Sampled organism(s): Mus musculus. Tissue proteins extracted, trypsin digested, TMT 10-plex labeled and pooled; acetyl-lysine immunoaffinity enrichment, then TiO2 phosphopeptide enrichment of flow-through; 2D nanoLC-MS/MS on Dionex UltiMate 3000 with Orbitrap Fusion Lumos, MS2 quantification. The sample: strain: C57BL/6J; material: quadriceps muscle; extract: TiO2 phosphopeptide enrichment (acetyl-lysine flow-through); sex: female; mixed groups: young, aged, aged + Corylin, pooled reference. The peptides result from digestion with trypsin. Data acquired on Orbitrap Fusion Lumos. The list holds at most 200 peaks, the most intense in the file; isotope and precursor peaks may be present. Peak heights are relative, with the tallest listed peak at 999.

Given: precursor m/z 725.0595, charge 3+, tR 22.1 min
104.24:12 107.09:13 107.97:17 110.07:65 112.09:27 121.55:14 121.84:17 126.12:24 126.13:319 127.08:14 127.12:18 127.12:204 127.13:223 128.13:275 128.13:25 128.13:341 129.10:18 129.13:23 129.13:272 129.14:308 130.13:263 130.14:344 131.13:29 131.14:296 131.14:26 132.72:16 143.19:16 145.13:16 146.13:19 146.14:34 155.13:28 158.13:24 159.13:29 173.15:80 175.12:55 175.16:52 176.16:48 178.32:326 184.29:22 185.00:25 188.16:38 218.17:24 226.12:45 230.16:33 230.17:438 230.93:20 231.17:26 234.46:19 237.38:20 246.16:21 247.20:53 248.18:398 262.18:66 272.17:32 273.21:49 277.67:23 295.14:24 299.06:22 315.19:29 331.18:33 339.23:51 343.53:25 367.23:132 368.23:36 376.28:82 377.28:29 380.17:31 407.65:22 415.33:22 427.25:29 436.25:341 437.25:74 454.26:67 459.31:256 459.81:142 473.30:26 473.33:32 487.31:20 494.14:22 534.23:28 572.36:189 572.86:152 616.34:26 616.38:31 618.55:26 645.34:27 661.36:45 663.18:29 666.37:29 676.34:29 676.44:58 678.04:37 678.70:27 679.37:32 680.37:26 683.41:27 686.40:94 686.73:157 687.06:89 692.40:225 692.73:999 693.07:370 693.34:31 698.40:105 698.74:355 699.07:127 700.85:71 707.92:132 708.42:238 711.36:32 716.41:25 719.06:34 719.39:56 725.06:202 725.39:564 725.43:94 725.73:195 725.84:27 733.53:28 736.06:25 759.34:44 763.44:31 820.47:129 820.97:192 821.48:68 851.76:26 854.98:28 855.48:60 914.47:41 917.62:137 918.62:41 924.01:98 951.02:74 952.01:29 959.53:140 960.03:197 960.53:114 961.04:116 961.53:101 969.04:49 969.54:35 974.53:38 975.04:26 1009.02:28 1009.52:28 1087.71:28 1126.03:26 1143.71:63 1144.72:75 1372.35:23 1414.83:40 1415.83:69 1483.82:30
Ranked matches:
1. [TMT6plex]-HS[Phospho]PQPSSPEPSK[TMT6plex]K[TMT6plex] (confidence 0.99)
Modifications: a TMT 6/10/11-plex tag on the N-terminus, phosphorylation on S2, a TMT 6/10/11-plex tag on K12 and a TMT 6/10/11-plex tag on K13
Molecular formula: C84[13C]12H157N21[15N]3O30P
Source protein: Junctophilin-1 (Jph1, Q9ET80)
Position in protein: 474-486
Neutral mass: 2172.157 Da
Cleavage: one end was not made by the enzyme
Order taken from the database: P3-Q4, P5-S7, P8-E9, P10-S11
Assignments: imm H 110.07 | tag reporter 126.12 | tag reporter 126.13 | tag reporter 127.12 | tag reporter 127.12 | tag reporter 127.13 | tag reporter 128.13 | tag reporter 128.13 | tag reporter 128.13 | tag reporter 129.13 | tag reporter 129.13 | tag reporter 129.14 | tag reporter 130.13 | tag reporter 130.14 | tag reporter 131.13 | tag reporter 131.14 | tag reporter 131.14 | whole tag 230.17 | whole tag 13C 231.17 | b4-H3PO4++ 331.18 | a1 339.23 | b1 367.23 | b1 13C 368.23 | y1 376.28 | y1 13C 377.28 | b4++ 380.17 | b2-H3PO4 436.25 | b2-H3PO4 13C 437.25 | y4++ 459.31 | y4++ 13C 459.81 | b2 534.23 | y6++ 572.36 | y6++ 13C 572.86 | b4-H3PO4 661.36 | prec-H3PO4+++ 692.40 | y9++ 707.92 | prec-H2O+++ 719.06 | prec-NH3+++ 719.39 | prec+++ 725.06 | y2 733.53 | b4 759.34 | y10-NH3++ 763.44 | y11++ 820.47 | y11++ 13C 820.97 | y11++ 13C2 821.48 | y12-H3PO4++ 854.98 | y4 917.62 | y4 13C 918.62 | y6 1143.71 | y6 13C 1144.72 | y9 1414.83